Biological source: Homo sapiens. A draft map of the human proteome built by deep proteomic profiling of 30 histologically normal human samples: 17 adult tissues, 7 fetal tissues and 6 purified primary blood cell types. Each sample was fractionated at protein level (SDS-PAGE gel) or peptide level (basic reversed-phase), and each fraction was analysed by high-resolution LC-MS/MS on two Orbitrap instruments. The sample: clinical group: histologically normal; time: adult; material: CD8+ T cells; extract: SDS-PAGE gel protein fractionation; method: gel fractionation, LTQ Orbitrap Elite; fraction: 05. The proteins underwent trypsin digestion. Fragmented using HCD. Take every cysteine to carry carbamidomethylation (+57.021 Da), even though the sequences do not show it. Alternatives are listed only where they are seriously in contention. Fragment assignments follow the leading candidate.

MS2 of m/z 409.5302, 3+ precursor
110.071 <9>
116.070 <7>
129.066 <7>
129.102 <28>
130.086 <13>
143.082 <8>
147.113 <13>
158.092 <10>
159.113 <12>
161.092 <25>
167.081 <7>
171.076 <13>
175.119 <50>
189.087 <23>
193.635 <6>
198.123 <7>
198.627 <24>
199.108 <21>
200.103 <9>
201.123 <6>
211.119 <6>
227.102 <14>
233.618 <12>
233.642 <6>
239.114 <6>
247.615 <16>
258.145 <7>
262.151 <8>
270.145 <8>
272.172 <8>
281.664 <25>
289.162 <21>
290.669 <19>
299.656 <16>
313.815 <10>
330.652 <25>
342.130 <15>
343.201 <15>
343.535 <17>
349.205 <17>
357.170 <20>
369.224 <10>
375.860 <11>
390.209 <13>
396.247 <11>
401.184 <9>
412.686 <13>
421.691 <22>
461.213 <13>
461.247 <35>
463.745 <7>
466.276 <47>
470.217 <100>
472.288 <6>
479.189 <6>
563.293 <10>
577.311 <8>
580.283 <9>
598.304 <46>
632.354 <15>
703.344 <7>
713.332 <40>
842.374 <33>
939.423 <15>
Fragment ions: 175.12 = y1 +R, 262.15 = y2 +S, 390.21 = y3 +Q, 461.25 = y4 +A, 598.30 = y5 +H, 299.66 = y5(2+), 713.33 = y6 +N[+0.9840], 357.17 = y6(2+), 842.37 = y7 +E, 421.69 = y7(2+), 939.42 = y8 +P, 470.22 = y8(2+), 313.82 = y8(3+), 189.09 = b2 +TS, 158.09 = y1-NH3, 412.69 = y7-H2O(2+), 461.21 = y8-H2O(2+), 171.08 = b2-H2O, 270.15 = b3-H2O, 161.09 = a2, 199.11 = PE-CO internal, 200.10 = AQ internal, 227.10 = PE internal, 342.13 = PEN[+0.9840] internal, 479.19 = PEN[+0.9840]H internal, 110.07 = immonium H
Best candidate: TSVPEN[+0.9840]HAQSR (0.99)
Mods: deamidation on N6 | Formula: C49H79N17O20 | Calculated mass: 1225.5687 Da | Mass error: +0.0 ppm | Intensity explained: 54% | Bond coverage: 9 of 10 | Source protein: Serine/arginine repetitive matrix protein 2 (SRRM2, Q9UQ35) | Species: Homo sapiens | Neutral mass: 1225.569 Da | Stretches of unproven order: T1-S2